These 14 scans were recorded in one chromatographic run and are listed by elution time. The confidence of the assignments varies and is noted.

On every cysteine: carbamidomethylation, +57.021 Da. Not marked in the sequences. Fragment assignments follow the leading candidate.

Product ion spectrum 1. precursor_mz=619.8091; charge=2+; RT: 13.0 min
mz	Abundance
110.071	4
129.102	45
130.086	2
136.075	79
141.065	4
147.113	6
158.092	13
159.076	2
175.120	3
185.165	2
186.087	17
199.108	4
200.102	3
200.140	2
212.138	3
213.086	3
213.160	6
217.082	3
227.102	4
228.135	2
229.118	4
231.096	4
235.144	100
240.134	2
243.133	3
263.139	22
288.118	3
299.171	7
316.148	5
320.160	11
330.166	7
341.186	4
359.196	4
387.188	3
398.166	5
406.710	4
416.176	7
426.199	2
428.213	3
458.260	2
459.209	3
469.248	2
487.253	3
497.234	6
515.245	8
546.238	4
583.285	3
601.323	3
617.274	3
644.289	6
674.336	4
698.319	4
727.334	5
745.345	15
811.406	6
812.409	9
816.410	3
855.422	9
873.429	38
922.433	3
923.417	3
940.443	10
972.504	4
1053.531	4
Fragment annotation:
y1 147.113
y4 469.248
y6 698.319
y7 811.406
y8 940.443
y9 1053.531
b2 186.087
b3 299.171
b4 428.213
y1-H2O 129.102
y1-NH3 130.086
y8-H2O 922.433
y8-NH3 923.417
a2 158.092
immonium H 110.071
Sequence: NAIEIDNHGQK, probability 0.95
Modifications: none | Measured neutral mass: 1237.604 Da

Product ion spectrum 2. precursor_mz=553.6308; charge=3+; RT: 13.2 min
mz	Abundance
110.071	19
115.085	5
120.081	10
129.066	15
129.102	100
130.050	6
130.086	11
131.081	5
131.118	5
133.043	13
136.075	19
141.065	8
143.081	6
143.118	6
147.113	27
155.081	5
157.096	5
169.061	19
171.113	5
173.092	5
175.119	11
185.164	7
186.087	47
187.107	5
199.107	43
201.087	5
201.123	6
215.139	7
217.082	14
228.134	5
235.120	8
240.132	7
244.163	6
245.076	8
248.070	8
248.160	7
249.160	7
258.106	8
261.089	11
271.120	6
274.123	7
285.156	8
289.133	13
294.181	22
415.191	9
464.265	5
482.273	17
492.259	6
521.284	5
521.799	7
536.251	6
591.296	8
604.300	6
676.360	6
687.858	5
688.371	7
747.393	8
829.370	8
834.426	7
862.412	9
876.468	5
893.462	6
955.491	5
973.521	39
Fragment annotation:
y2²⁺ 129.066
y8 876.468
y9 973.521
b2 186.087
b3 285.156
b2-NH3 169.061
immonium H 110.071
immonium C(cam) 133.043
Sequence: GQVLCKPGSIKPHTH, probability 0.65
Measured neutral mass: 1657.871 Da

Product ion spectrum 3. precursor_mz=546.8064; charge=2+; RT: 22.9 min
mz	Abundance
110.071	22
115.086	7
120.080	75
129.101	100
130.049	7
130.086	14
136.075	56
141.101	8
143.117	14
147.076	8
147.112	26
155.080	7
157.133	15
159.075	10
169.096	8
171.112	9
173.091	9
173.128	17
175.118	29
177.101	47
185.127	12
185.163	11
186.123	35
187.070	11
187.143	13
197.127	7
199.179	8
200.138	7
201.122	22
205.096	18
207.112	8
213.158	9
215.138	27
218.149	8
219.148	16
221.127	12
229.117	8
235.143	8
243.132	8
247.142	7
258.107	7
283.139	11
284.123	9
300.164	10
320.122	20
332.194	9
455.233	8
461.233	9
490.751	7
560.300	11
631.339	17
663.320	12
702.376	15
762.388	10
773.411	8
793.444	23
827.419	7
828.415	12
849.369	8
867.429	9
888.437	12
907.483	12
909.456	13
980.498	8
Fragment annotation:
y1 147.112
y7 793.444
y8 907.483
b2 186.123
b3 300.164
y1-H2O 129.101
y1-NH3 130.086
b2-NH3 169.096
b3-NH3 283.139
immonium F 120.080
Sequence: GKNPFTLTSK, probability 0.50
Measured neutral mass: 1091.598 Da

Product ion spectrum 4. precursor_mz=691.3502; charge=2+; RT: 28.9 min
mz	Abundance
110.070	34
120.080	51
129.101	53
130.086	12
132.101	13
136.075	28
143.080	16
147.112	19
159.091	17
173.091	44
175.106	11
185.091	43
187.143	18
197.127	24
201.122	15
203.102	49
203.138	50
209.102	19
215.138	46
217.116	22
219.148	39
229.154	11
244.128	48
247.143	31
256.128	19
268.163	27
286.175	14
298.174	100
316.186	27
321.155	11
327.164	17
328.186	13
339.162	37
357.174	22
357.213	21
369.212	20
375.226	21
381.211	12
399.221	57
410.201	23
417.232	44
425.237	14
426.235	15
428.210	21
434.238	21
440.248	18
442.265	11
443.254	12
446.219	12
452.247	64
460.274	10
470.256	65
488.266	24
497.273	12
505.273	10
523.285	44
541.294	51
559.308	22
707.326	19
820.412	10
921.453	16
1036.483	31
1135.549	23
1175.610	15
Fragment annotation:
y6 707.326
y7 820.412
y8 921.453
y9 1036.483
y10 1135.549
b2 247.143
a2 219.148
immonium F 120.080
Sequence: VFVDTLTDNTTR, probability 0.85
Modifications: none | Measured neutral mass: 1380.686 Da

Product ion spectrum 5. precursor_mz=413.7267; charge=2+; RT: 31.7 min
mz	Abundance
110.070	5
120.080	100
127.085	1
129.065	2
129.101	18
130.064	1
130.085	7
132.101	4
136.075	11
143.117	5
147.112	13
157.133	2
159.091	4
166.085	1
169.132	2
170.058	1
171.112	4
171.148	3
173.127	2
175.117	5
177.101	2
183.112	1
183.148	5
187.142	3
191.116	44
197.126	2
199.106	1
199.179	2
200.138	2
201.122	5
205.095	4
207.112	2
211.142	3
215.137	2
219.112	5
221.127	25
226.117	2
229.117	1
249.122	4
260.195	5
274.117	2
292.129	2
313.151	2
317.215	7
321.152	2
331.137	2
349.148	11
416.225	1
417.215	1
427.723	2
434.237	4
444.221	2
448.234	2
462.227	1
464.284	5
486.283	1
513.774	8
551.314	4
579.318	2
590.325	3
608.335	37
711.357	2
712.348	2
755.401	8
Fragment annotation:
y1 147.112
y2 260.195
y3 317.215
y4 464.284
y5 551.314
y6 608.335
y7 755.401
b2 219.112
y1-H2O 129.101
y1-NH3 130.085
y6-H2O 590.325
a2 191.116
internal GI-CO 143.117
internal GI 171.112
internal FG-CO 177.101
internal FG 205.095
internal FGS-H2O 274.117
internal FGS 292.129
internal GSFG 349.148
immonium F 120.080
Sequence: AFGSFGIK, probability 0.99
Modifications: none | Measured neutral mass: 825.439 Da

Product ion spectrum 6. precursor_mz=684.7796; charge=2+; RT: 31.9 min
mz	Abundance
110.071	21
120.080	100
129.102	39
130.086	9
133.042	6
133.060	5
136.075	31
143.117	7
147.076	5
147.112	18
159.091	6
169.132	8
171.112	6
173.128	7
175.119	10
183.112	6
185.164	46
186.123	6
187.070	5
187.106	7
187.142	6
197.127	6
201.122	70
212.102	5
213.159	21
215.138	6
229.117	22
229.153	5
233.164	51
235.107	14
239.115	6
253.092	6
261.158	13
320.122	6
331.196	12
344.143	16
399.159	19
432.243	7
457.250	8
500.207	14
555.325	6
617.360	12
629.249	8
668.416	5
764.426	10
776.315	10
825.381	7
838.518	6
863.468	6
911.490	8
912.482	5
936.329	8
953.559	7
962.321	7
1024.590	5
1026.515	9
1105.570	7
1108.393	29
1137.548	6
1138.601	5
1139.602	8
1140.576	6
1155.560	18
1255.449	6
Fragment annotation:
y1 147.076
y3 399.159
y4 500.207
y5 629.249
y6 776.315
y9 1108.393
b2 261.158
a2 233.164
internal FGD 320.122
immonium H 110.071
immonium F 120.080
immonium C(cam) 133.042
Sequence: LFGDCFETHDQ, probability 0.95
Modifications: only the fixed ones | Measured neutral mass: 1367.545 Da

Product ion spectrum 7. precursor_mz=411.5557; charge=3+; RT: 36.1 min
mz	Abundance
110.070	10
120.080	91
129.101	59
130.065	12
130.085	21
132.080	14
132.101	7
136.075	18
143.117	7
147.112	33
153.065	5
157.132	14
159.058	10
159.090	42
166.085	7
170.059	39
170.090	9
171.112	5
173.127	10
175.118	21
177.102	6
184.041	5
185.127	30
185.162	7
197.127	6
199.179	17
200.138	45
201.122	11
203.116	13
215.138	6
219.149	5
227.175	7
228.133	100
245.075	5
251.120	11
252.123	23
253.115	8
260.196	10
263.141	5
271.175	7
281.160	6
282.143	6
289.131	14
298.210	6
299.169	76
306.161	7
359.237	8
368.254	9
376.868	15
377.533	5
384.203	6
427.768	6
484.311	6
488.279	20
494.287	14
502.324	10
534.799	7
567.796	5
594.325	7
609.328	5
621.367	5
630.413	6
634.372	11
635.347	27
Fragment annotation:
y1 147.112
y2 260.196
y4 502.324
y5 630.413
y8²⁺ 494.287
y1-H2O 129.101
y1-NH3 130.085
y4-H2O 484.311
y7-H2O²⁺ 427.768
Sequence: NMDEIKELIK, probability 0.90
Modifications: none | Measured neutral mass: 1231.645 Da

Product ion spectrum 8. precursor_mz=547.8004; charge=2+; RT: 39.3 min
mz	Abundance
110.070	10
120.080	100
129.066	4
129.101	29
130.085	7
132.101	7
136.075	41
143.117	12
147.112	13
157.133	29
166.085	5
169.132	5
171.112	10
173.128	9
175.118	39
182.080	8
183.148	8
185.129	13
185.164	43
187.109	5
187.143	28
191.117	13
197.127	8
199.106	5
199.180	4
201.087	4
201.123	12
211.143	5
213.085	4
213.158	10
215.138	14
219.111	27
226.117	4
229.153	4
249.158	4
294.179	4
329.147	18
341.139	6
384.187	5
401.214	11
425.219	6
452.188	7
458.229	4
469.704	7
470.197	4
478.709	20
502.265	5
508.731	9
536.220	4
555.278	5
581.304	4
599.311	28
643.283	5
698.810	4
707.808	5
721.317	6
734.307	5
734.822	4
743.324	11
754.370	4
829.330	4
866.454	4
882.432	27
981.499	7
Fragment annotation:
y1 147.112
y2 294.179
y3 425.219
y6 754.370
y8 882.432
y9 981.499
b2 213.158
y1-H2O 129.101
y1-NH3 130.085
a2 185.164
immonium F 120.080
Sequence: IVGASLEMFK, probability 0.90
Modifications: none | Measured neutral mass: 1093.586 Da

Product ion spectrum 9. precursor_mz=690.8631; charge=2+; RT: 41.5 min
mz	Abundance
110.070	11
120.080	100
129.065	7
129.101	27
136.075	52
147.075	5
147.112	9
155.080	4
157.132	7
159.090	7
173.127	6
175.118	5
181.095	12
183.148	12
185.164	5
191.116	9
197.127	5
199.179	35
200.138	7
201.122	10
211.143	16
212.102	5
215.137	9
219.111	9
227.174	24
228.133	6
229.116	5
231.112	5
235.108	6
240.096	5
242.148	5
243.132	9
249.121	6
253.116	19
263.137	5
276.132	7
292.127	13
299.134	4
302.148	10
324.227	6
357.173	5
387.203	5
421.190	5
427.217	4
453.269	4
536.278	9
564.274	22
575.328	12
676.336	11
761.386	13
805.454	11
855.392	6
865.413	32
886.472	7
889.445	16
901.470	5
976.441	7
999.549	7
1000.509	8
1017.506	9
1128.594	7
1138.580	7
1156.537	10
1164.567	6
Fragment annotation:
y2 253.116
b6 676.336
b8 886.472
b9 999.549
b10 1128.594
y2-H2O 235.108
internal PLL 324.227
internal PLLE 453.269
immonium F 120.080
Sequence: GSQFKQPLLEFS, probability 0.75
Measured neutral mass: 1379.712 Da

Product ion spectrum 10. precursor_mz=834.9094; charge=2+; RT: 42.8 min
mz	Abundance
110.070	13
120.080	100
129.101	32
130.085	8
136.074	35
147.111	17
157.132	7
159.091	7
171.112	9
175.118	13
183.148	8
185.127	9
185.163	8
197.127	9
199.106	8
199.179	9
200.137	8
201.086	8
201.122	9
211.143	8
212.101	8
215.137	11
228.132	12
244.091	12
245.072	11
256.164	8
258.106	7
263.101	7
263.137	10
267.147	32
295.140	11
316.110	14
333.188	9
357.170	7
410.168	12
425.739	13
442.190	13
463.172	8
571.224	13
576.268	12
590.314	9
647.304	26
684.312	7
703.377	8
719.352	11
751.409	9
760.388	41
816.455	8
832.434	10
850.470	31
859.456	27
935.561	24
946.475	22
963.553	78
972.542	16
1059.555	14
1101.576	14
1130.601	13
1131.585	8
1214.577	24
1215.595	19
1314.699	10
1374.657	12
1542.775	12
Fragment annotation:
y1 147.111
y8 946.475
y9 1059.555
y10 1130.601
y12 1374.657
b2 295.140
b3 410.168
y1-H2O 129.101
y1-NH3 130.085
a2 267.147
internal DEA 316.110
immonium F 120.080
Sequence: FFDEAIQLETDNVK, probability 0.90
Modifications: none | Measured neutral mass: 1667.804 Da

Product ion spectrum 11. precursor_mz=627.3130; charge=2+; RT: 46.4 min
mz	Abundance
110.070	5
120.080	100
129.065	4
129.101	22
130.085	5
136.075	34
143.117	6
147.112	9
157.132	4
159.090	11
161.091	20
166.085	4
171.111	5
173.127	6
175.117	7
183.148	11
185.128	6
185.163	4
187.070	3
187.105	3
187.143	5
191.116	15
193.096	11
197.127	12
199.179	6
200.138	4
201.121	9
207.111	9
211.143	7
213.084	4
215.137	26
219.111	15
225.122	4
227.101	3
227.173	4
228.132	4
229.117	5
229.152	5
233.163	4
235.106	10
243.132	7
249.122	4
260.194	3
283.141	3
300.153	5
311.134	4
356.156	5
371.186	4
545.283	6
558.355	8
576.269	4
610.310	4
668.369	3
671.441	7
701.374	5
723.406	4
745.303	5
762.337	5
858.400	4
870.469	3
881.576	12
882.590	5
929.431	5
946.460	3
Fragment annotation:
y2 161.091
b2 235.106
b5 576.269
b7 762.337
b9 946.460
b7-NH3 745.303
b8-NH3 858.400
b9-NH3 929.431
a2 207.111
internal LGE 300.153
immonium F 120.080
immonium Y 136.075
Sequence: AYNNLGELAFAA, probability 0.65
Measured neutral mass: 1252.611 Da

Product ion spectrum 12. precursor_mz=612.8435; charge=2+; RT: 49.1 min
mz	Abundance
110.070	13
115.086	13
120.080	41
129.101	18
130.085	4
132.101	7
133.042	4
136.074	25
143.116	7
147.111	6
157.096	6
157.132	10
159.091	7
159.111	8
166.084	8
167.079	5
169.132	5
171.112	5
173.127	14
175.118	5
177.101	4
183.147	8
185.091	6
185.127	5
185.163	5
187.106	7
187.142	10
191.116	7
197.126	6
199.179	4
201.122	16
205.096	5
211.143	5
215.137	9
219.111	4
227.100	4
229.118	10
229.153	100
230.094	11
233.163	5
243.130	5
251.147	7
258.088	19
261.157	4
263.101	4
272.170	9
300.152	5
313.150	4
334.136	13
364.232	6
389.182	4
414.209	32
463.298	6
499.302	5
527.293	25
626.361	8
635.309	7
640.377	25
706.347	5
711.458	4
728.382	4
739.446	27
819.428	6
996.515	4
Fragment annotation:
y1 132.101
y2 229.153
y3 389.182
b3 414.209
b4 527.293
b5 640.377
b6 739.446
y2-H2O 211.143
a4 499.302
internal IHI 364.232
internal HILV 463.298
immonium H 110.070
immonium C(cam) 133.042
immonium Y 136.074
Sequence: YIHILVPCPL, probability 0.99
Modifications: only the fixed ones | Measured neutral mass: 1223.672 Da

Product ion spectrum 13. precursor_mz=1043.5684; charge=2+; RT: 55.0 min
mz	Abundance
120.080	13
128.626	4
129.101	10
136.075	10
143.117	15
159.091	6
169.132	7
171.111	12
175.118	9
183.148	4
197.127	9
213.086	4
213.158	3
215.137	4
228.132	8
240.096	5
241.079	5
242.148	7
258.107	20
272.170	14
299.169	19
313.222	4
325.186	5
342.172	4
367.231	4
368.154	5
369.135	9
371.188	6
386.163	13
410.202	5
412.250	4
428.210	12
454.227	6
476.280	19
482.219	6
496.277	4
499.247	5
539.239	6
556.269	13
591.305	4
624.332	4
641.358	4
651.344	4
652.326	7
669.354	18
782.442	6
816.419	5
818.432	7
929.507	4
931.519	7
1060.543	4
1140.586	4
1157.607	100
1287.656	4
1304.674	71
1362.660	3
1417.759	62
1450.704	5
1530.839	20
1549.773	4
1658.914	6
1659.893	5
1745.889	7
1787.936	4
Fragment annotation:
y1 175.118
y4 476.280
y5 591.305
y7 818.432
y8 931.519
y10 1157.607
y11 1304.674
y12 1417.759
y13 1530.839
y14 1658.914
y15 1787.936
b2 171.111
b3 299.169
b4 428.210
b5 556.269
b6 669.354
b7 782.442
b8 929.507
y10-NH3 1140.586
y11-NH3 1287.656
b4-H2O 410.202
b5-NH3 539.239
b6-H2O 651.344
b6-NH3 652.326
a2 143.117
a6 641.358
internal IT-H2O 197.127
internal IT 215.137
internal IN 228.132
internal QE-H2O 240.096
internal IQ 242.148
internal QE 258.107
internal QEQ-H2O 368.154
internal IQE 371.188
internal QEQ 386.163
internal PEIN 454.227
internal IQEQ 499.247
immonium F 120.080
Sequence: GIQEQIIFPEINIDSITR, probability 0.99
Modifications: none | Measured neutral mass: 2085.122 Da

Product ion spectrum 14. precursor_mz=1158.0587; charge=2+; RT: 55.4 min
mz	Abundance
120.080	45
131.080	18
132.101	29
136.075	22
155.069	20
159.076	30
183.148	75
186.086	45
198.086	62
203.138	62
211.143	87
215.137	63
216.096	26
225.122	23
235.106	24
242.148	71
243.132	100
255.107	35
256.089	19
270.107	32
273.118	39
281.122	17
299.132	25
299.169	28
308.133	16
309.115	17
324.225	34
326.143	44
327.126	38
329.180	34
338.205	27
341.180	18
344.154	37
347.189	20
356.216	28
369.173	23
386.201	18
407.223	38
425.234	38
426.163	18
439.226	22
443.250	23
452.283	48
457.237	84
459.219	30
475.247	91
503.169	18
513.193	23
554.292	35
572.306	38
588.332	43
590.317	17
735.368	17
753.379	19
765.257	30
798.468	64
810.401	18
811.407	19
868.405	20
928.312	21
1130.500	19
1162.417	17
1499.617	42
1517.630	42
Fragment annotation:
y1 132.101
y2 203.138
y4 347.189
y5 475.247
y6 588.332
y8 798.468
b2 243.132
b3 356.216
b4 443.250
b5 590.317
b6 753.379
b7 868.405
b9 1130.500
b13 1517.630
y4-H2O 329.180
y5-H2O 457.237
b2-H2O 225.122
b3-H2O 338.205
b4-H2O 425.234
b5-H2O 572.306
b6-H2O 735.368
b13-H2O 1499.617
a2 215.137
internal SA-CO 131.080
internal SA 159.076
internal PI-CO 183.148
internal QG 186.086
internal NT-H2O 198.086
internal PI 211.143
internal NT 216.096
internal SF 235.106
internal IQ 242.148
internal QGS-H2O 255.107
internal QGS 273.118
internal IQG 299.169
internal PII 324.225
internal QGSA 344.154
internal IQGS 386.201
internal FYD 426.163
internal PIIQ 452.283
internal SFYD 513.193
immonium F 120.080
immonium Y 136.075
Sequence: ELLSFYDFDGDNTPIIQGSAL, probability 0.99
Modifications: none | Measured neutral mass: 2314.103 Da

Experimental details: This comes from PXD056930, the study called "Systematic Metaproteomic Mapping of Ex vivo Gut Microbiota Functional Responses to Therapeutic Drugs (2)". The sample: organism: human gut metagenome; material: feces (ex vivo cultured gut microbiota). For digestion, trypsin was used. The measurements used Orbitrap Exploris 480 as the mass spectrometer and HCD for fragmentation.